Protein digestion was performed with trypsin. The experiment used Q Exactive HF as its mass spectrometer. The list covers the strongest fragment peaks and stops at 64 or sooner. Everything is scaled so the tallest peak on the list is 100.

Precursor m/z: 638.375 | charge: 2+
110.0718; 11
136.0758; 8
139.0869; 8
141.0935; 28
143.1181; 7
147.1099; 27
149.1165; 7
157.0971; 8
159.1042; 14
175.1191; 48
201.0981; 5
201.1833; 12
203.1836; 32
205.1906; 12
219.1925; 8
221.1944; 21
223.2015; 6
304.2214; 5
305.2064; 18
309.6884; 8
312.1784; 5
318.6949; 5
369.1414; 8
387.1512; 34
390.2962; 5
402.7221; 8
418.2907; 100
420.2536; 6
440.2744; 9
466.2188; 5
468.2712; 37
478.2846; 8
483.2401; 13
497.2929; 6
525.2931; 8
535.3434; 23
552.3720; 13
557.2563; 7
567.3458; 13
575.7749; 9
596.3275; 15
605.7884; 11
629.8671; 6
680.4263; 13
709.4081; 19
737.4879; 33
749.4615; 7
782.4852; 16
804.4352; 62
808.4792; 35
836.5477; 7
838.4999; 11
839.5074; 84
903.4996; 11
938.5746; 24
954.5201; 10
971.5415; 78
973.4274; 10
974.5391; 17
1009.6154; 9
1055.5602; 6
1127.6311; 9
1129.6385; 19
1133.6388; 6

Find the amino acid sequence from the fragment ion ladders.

The precursor ion (m/z 638.375, charge 2+) has a neutral mass of 1274.735 Da.

y series, read from the C-terminus, beginning at water plus a proton (19.018):
y1 175.1191: +156.1013 = R
y2 312.1784: +137.0593 = H
y4 483.2401: +171.0617 = a gap consistent with G + N
y5 596.3275: +113.0874 = L/I
y6 709.4081: +113.0806 = L/I
y7 808.4792: +99.0711 = V
From the final y ion to the full peptide (MH+): 467.26 = Y with the terminal +304.21

In the b series, reading runs from the N-terminus and begins at a proton (1.007):
b1 468.2712: +467.2639 = Y with the terminal +304.21
b2 567.3458: +99.0746 = V
b3 680.4263: +113.0805 = L/I

These singly charged ions give only part of the sequence: (itraq8)-YVLL<171.0617>HR. L = Leu or Ile.

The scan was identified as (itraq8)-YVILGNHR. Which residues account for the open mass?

171.0617: GN, 171.064 by calculation
Peptide mass: 1274.740 Da (calculated).

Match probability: 0.99
Explained peaks:
- y1, 175.12
- b1, 468.27
- y7, 808.48
- y6, 709.41
- y5, 596.33
- y4, 483.24
- b2, 567.35
- b3, 680.43
- Imm-H, 110.07
- a1, 440.27
- Imm-Y, 136.08
- precursor-NH3++, 629.87
- y2, 312.18
- y4-NH3, 466.22